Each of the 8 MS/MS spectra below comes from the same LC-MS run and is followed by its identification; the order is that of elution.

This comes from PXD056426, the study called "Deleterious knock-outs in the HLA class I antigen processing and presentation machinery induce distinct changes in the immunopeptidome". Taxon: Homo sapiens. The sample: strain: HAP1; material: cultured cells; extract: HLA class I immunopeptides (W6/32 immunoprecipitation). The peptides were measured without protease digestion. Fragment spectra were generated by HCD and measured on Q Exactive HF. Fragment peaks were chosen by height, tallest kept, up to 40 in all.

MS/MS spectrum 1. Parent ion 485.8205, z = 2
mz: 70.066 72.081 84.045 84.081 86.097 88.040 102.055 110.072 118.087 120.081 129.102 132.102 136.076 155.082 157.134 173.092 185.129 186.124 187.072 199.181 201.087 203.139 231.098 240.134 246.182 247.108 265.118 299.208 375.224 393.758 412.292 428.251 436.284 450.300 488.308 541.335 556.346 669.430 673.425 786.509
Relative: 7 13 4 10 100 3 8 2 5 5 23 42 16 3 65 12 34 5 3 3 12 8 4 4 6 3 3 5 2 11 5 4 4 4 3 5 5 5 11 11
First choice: ALLGKIEKV
Assignment confidence: 99%
Mass error: +4.3 ppm
Peak labels:
mz,ion
72.081,Imm-V
84.045,Imm-E-H2O
84.081,Imm-K-NH3
86.097,Imm-L/I
102.055,Imm-E
118.087,y1+
157.134,a2+
185.129,b2+
186.124,internal-GK
246.182,y2+
299.208,internal-LGK
375.224,y3+
393.758,y7++
412.292,internal-LLGK
428.251,internal-GKIE
450.300,y8++
488.308,y4+
673.425,y6+
786.509,y7+

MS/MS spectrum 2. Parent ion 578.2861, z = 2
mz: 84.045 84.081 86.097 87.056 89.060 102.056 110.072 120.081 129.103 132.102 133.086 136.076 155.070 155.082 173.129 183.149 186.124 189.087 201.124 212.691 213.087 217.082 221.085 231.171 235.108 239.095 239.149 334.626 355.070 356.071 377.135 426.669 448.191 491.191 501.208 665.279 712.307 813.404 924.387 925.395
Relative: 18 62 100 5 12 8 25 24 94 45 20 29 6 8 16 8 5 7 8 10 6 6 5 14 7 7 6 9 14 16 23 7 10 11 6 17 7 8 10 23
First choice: KEYDEPYVL
Assignment confidence: 90%
Mass error: +7.0 ppm
Peak labels:
mz,ion
84.045,Imm-E-H2O
84.081,Imm-K-NH3
86.097,Imm-L/I
102.056,Imm-E
132.102,y1+
136.076,Imm-Y
231.171,y2+
665.279,b5+
925.395,b7+

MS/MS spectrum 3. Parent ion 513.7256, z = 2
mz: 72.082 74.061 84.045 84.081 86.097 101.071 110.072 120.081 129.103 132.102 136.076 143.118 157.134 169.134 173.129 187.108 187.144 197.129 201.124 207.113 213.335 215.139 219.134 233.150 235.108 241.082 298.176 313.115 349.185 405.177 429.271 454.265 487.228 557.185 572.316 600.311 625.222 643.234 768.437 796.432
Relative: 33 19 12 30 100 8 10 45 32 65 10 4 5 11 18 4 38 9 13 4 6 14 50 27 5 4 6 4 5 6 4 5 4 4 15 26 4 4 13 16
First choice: QEDNSSFSL
Assignment confidence: 90%
Mass error: +6.3 ppm
Peak labels:
mz,ion
84.045,Imm-E-H2O
86.097,Imm-L/I
101.071,a1+
120.081,Imm-F
132.102,y1+
201.124,y2-H2O+
207.113,internal-SF-CO
219.134,y2+
235.108,internal-SF
241.082,b2-NH3+
557.185,b5-NH3+
643.234,b6-H2O+

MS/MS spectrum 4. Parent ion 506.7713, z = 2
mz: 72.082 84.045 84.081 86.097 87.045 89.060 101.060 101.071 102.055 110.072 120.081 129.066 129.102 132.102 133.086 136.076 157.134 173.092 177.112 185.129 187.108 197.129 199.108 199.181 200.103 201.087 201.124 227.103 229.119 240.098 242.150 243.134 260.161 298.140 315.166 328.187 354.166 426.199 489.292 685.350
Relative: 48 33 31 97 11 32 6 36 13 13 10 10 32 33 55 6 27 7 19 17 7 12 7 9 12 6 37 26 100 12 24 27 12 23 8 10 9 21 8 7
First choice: VEVPEAQQL
Assignment confidence: 99%
Mass error: +4.3 ppm
Peak labels:
mz,ion
72.082,Imm-V
84.045,Imm-E-H2O
86.097,Imm-L/I
101.071,Imm-Q
102.055,Imm-E
132.102,y1+
173.092,internal-EA-CO
197.129,internal-VP
199.108,internal-PE-CO
200.103,internal-AQ
201.087,internal-EA
201.124,a2+
227.103,internal-PE
229.119,b2+
242.150,y2-H2O+
243.134,y2-NH3+
260.161,y2+
298.140,internal-PEA
328.187,b3+
426.199,internal-PEAQ
685.350,y6+

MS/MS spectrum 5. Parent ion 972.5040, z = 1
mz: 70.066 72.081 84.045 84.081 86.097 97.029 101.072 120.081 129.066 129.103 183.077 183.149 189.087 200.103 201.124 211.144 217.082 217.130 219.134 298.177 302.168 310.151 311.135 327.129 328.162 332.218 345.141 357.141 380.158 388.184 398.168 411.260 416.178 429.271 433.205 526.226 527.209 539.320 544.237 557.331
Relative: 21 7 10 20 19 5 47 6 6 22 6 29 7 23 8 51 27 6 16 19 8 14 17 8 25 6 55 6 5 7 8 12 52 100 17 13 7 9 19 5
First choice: SEQAQPLSL
Assignment confidence: 99%
Mass error: +4.5 ppm
Peak labels:
mz,ion
70.066,Imm-P
84.045,Imm-E-H2O
86.097,Imm-L/I
101.072,Imm-Q
183.149,internal-PL-CO
189.087,a2+
200.103,internal-QA
201.124,y2-H2O+
211.144,internal-PL
217.082,b2+
219.134,y2+
298.177,internal-PLS
328.162,internal-QAQ
332.218,y3+
345.141,b3+
388.184,a4+
398.168,b4-H2O+
411.260,y4-H2O+
416.178,b4+
429.271,y4+
526.226,b5-H2O+
527.209,b5-NH3+
539.320,y5-H2O+
544.237,b5+
557.331,y5+

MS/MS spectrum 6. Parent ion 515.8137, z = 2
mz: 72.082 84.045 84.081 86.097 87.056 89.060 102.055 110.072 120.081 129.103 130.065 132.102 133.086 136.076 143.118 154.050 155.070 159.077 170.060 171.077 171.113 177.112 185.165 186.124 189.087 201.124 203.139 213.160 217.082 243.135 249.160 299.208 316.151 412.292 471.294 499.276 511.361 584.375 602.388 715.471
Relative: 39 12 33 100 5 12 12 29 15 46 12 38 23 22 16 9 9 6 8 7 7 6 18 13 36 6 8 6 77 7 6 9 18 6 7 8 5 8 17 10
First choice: SEVIGKITAL
Assignment confidence: 99%
Mass error: +5.7 ppm
Peak labels:
mz,ion
72.082,Imm-V
84.045,Imm-E-H2O
84.081,Imm-K-NH3
86.097,Imm-L/I
102.055,Imm-E
132.102,y1+
143.118,internal-IG-CO
171.113,internal-IG
185.165,internal-VI-CO
186.124,internal-GK
189.087,a2+
203.139,y2+
213.160,internal-VI
217.082,b2+
299.208,internal-IGK
316.151,b3+
412.292,internal-IGKI
584.375,y6-H2O+
602.388,y6+
715.471,y7+

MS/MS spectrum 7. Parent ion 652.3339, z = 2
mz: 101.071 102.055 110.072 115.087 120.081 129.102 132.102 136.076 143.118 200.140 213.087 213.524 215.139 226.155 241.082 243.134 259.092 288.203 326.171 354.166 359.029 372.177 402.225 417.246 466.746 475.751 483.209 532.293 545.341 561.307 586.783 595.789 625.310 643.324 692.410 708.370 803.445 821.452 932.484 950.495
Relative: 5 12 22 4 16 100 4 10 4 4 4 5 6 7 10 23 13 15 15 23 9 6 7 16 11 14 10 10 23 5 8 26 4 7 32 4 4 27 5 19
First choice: (-17.03)-QEIEEFKERL
Assignment confidence: 99%
Mass error: +5.9 ppm
Peak labels:
mz,ion
101.071,Imm-Q
102.055,Imm-E
120.081,Imm-F
132.102,y1+
213.087,a2+
215.139,internal-EI-CO
241.082,b2+
243.134,internal-EI
259.092,internal-EE
288.203,y2+
326.171,a3+
354.166,b3+
372.177,internal-EIE
402.225,y6-H2O++
417.246,y3+
466.746,y7-H2O++
475.751,y7++
483.209,b4+
532.293,y8++
545.341,y4+
586.783,b9++
643.324,parent-H2O++
692.410,y5+
803.445,y6-H2O+
821.452,y6+
932.484,y7-H2O+
950.495,y7+

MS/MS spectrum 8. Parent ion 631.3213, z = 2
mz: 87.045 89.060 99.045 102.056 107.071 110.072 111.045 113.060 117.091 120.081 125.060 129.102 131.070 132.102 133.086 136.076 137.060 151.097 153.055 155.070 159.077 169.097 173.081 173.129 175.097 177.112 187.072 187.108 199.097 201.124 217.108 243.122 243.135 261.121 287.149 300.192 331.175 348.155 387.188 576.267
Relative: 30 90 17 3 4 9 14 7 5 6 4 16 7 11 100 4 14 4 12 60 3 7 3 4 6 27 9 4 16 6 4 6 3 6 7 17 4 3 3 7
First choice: GELSPYISDPAL
Assignment confidence: 90%
Mass error: +3.4 ppm
Peak labels:
mz,ion
102.056,Imm-E
132.102,y1+
136.076,Imm-Y
159.077,a2+
187.072,b2+
300.192,y3+
387.188,b4+